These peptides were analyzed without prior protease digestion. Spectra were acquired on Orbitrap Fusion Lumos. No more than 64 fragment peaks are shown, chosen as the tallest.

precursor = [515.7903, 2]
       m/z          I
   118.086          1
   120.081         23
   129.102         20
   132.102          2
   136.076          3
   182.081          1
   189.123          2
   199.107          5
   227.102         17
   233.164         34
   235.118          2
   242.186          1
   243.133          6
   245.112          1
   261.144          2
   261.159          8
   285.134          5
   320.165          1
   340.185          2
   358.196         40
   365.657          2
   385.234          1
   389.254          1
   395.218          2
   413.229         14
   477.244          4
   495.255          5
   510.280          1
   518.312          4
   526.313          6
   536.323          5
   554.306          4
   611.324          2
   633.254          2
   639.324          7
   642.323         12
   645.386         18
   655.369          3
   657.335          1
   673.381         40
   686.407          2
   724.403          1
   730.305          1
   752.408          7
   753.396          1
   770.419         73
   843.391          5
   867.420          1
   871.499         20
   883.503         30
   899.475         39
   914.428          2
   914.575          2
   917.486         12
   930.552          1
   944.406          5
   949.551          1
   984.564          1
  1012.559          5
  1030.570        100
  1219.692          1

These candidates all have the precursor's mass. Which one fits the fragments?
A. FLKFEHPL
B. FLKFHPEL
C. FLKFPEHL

FLKFHPEL, candidate B.

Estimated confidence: confident, 99%
Peaks accounted for:
  132.102 y1
  261.144 y2
  358.196 y3
  495.255 y4
  642.323 y5
  770.419 y6
  883.503 y7
  261.159 b2
  389.254 b3
  536.323 b4
  673.381 b5
  899.475 b7
  243.133 y2-H2O
  340.185 y3-H2O
  477.244 y4-H2O
  752.408 y6-H2O
  518.312 b4-H2O
  655.369 b5-H2O
  233.164 a2
  645.386 a5
  1030.570 parent
  199.107 PE-CO internal
  227.102 PE internal
  235.118 HP internal
  242.186 LK internal
  285.134 FH internal
  413.229 KFH internal
  510.280 KFHP internal
  526.313 LKFH internal
  120.081 Imm-F
Likely interfering peptide: DMKEEPLAV, 2+, precursor 516.26. Ions: y1 118.086, y2 189.123, b5 633.254, b6 730.305, b7 843.391, b8 914.428